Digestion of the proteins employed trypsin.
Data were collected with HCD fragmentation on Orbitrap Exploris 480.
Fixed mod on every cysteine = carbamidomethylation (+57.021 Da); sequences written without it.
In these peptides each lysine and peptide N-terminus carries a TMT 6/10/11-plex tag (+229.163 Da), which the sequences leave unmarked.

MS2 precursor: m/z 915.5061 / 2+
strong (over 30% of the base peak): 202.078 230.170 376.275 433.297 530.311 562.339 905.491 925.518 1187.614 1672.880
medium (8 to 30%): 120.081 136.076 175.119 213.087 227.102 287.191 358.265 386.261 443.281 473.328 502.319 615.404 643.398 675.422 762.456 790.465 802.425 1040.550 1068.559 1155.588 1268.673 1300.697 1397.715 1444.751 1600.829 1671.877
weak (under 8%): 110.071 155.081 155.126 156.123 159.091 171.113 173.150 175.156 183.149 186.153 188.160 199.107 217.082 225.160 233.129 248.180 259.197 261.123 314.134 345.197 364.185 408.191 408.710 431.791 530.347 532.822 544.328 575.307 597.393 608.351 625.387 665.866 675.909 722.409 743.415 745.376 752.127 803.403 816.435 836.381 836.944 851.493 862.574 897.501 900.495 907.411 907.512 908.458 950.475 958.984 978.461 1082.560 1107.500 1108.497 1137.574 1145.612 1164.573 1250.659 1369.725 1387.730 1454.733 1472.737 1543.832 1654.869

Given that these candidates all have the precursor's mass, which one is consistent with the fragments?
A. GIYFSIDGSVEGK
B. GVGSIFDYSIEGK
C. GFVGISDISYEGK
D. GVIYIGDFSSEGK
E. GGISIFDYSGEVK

Answer: B

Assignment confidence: 0.99
What each peak is: 376.275 y1+, 433.297 y2+, 562.339 y3+, 675.422 y4+, 762.456 y5+, 925.518 y6+, 1040.550 y7+, 1187.614 y8+, 1300.697 y9+, 1387.730 y10+, 1444.751 y11+, 1543.832 y12+, 287.191 b1+, 386.261 b2+, 443.281 b3+, 530.311 b4+, 643.398 b5+, 790.465 b6+, 905.491 b7+, 1068.559 b8+, 1155.588 b9+, 1268.673 b10+, 1397.715 b11+, 1454.733 b12+, 544.328 y3-H2O+, 907.512 y6-H2O+, 1369.725 y10-H2O+, 625.387 b5-H2O+, 1137.574 b9-H2O+, 1250.659 b10-H2O+, 259.197 a1+, 358.265 a2+, 502.319 a4+, 615.404 a5+, 364.185 internal-YSI, 120.081 Imm-F, 136.076 Imm-Y, 230.170 tag ion